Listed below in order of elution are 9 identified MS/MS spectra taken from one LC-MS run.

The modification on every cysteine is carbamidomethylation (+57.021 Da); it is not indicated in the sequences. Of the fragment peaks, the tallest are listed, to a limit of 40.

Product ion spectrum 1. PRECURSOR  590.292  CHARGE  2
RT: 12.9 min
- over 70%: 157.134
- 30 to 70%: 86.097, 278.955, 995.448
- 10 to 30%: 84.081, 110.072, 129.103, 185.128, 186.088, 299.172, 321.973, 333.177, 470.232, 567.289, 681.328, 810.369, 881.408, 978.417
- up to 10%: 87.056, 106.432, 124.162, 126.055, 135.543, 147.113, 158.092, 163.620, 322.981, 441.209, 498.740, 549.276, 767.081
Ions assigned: 157.134 a2; 86.097 immonium L/I; 995.448 y9; 567.289 y5; 185.128 b2; 681.328 y6; 810.369 y7; 129.103 y1-H2O; 299.172 b3; 881.408 y8; 84.081 immonium K-NH3; 333.177 y3; 186.088 int. NA; 470.232 y4; 110.072 immonium H; 978.417 y9-NH3; 158.092 int. NA-CO; 147.113 y1; 549.276 y5-H2O; 87.056 immonium N; 441.209 y8++
Possible sequences: {"AINAENPHGEK": "99%"}
Monoisotopic mass: 1178.5680 Da; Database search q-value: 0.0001

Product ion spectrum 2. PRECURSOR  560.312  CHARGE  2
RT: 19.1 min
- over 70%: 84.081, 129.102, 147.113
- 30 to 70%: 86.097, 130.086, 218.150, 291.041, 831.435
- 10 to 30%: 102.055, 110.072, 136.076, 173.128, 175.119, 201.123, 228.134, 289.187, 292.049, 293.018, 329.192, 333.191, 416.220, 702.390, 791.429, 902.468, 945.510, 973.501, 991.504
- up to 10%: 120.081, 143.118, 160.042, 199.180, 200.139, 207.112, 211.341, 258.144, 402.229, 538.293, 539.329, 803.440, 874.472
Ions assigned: 129.102 y1-H2O; 84.081 immonium K-NH3; 147.113 y1; 86.097 immonium L/I; 831.435 b7; 130.086 y1-NH3; 218.150 y2; 902.468 b8; 136.076 immonium Y; 973.501 b9; 289.187 y3; 945.510 a9; 201.123 y2-NH3; 329.192 b3; 102.055 immonium E; 702.390 b6; 416.220 b7++; 791.429 y7; 200.139 y2-H2O; 539.329 b5; 803.440 a7; 874.472 a8
Possible sequences: {"TARPLYEAAK": "99%"}
Monoisotopic mass: 1118.6084 Da; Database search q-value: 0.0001

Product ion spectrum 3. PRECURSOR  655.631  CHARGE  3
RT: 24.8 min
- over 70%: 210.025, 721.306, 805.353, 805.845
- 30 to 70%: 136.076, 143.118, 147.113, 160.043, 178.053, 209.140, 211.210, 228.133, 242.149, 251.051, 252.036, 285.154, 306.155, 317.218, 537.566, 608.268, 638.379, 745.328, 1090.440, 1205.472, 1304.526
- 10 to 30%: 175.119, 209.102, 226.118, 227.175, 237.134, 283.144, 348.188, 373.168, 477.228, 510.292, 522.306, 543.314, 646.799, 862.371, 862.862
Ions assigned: 805.353 y14++; 721.306 y12++; 147.113 y1; 1205.472 y10; 1304.526 y11; 306.155 int. PAH; 745.328 y6; 608.268 y5; 242.149 b3; 285.154 int. GIN; 1090.440 y9; 862.371 y15++; 373.168 y6++; 477.228 y4; 348.188 y3
Possible sequences: {"AGINPAHVDSEEHMESNK": "99%"}
Monoisotopic mass: 1963.8694 Da; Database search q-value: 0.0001

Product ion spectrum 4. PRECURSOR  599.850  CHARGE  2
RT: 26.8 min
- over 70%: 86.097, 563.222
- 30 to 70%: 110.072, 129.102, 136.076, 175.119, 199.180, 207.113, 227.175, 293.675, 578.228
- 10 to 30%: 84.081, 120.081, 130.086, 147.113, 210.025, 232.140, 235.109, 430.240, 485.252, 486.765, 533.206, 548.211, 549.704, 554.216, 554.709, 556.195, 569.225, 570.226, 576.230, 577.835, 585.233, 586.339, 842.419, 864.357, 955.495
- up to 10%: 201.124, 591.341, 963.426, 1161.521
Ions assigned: 86.097 immonium L/I; 293.675 y5++; 199.180 a2; 227.175 b2; 175.119 y1; 955.495 y9-NH3; 842.419 y8-NH3; 430.240 y4; 486.765 y9++; 232.140 y2; 586.339 y5; 591.341 p-NH3++
Possible sequences: {"IILTGDRPTGR": "99%"}
Monoisotopic mass: 1197.6830 Da; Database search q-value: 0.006

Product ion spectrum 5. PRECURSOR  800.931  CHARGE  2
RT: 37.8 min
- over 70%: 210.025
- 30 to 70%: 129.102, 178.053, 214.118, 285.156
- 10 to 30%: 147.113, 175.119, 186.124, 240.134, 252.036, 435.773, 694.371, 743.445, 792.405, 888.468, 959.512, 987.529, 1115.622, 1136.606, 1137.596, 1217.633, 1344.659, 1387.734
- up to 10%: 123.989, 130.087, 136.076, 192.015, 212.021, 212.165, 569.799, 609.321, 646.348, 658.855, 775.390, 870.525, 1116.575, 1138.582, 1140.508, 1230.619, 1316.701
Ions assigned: 285.156 b3; 129.102 y1-H2O; 214.118 b2; 186.124 a2; 1217.633 y11; 792.405 p-NH3++; 147.113 y1; 987.529 y9; 694.371 y13++; 1387.734 y13; 1316.701 y12; 1116.575 y10; 658.855 y12++; 130.087 y1-NH3; 609.321 y11++
Possible sequences: {"NVAVTEGDKVEAQIK": "90%"}
Monoisotopic mass: 1599.8468 Da; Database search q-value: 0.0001

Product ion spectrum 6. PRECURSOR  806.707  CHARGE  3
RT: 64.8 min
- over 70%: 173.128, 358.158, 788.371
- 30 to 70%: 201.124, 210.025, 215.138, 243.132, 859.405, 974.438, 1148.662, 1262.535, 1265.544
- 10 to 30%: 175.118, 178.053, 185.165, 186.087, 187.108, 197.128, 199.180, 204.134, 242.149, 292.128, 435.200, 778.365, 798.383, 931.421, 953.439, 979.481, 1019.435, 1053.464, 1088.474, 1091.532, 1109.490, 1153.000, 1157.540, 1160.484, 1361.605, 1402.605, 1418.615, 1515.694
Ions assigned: 173.128 int. IS-CO; 788.371 y7; 358.158 b3; 215.138 a2; 201.124 int. IS; 243.132 b2; 859.405 y8; 1262.535 y11; 974.438 y18++; 435.200 y4; 292.128 int. SGF; 1088.474 y20++; 1019.435 y9; 1153.000 y21++; 1361.605 y12; 1418.615 y13; 186.087 int. QG
Possible sequences: {"IEDISGFTHGVGWCAPQQGACK": "99%"}
Monoisotopic mass: 2417.0893 Da; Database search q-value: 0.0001

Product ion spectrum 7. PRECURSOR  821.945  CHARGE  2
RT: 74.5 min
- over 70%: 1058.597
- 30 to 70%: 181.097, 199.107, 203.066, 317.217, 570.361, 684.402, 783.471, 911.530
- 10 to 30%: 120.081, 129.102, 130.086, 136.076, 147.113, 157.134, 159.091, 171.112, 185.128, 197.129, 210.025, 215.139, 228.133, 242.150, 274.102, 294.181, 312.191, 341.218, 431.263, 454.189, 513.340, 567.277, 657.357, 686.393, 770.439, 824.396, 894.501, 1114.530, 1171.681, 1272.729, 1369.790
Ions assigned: 1058.597 y10; 684.402 y7; 783.471 y8; 911.530 y9; 570.361 y6; 181.097 int. PT-H2O; 199.107 int. PT; 317.217 y3; 203.066 b2; 1171.681 y11; 894.501 y9-NH3; 147.113 y1; 294.181 int. PTL-H2O; 171.112 int. GL; 120.081 immonium F; 1272.729 y12; 513.340 y5; 274.102 b3; 312.191 int. PTL; 129.102 y1-H2O; 1369.790 y13; 454.189 b5-H2O; 228.133 int. QV; 130.086 y1-NH3; 215.139 int. TL; 567.277 b6-H2O; 197.129 int. PV
Possible sequences: {"SDAPTLFQVNGPVGLK": "99%"}
Monoisotopic mass: 1641.8726 Da; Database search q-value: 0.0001

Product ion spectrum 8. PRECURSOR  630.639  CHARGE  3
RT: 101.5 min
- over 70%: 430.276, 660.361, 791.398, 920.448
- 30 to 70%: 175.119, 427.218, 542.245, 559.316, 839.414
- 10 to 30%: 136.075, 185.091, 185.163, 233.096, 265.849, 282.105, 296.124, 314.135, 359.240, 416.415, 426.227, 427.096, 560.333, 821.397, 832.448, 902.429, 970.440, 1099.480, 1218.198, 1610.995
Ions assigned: 660.361 y6; 430.276 y4; 791.398 y7; 920.448 y8; 175.119 y1; 427.218 b4; 559.316 y5; 839.414 b8; 542.245 b5; 359.240 y3; 902.429 y8-H2O; 296.124 b3-H2O; 821.397 b8-H2O; 1099.480 b10; 314.135 b3; 970.440 b9; 185.091 a2; 233.096 int. MT
Possible sequences: {"DPTLDPSLMEMTEAALR": "99%"}
Monoisotopic mass: 1888.8911 Da; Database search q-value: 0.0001

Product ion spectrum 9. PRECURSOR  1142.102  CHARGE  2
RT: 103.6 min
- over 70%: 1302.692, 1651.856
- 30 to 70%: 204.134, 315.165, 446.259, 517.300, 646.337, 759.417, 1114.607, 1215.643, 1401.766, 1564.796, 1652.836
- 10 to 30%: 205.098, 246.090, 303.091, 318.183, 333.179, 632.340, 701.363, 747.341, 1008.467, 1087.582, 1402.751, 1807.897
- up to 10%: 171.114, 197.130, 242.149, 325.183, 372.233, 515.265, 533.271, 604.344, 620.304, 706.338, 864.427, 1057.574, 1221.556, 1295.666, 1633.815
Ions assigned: 1302.692 y14; 1651.856 y17; 646.337 y6; 1401.766 y15; 1114.607 y12; 517.300 y5; 1215.643 y13; 315.165 y3-H2O; 204.134 y2; 1564.796 y16; 759.417 y7; 446.259 y4; 205.098 b2; 318.183 b3; 632.340 b7; 701.363 b8-H2O; 333.179 y3; 533.271 b6; 864.427 b9-H2O; 1633.815 y17-H2O; 515.265 b6-H2O; 242.149 int. GLA; 1057.574 y11; 604.344 a7; 171.114 int. GL
Possible sequences: {"FGLASGVSYVSTGGGALLEAIEGK": "99%"}
Monoisotopic mass: 2282.1794 Da; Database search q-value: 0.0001

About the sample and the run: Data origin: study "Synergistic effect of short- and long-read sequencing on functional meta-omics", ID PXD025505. The study compares short-read, long-read and hybrid metagenomic assemblies for gene and protein prediction. For one human fecal sample from a healthy volunteer, metatranscriptomic and metaproteomic data were used to check the metagenome-based protein predictions. The single metaproteomic run is searched against the predicted protein databases. Proteins co-extracted from frozen feces (Qiagen AllPrep, APP buffer precipitation); 1 µg run into one SDS gel band, in-gel reduction, alkylation and trypsin digestion; nanoLC-MS/MS with a 120 min gradient on a Q Exactive HF, data-dependent top-10. Sample details: organism: human gut metagenome; material: feces; clinical group: healthy; extract: protein fraction from sequential DNA/RNA/protein extraction, in-gel tryptic digest. Enzyme: trypsin. The spectra were recorded on Q Exactive HF.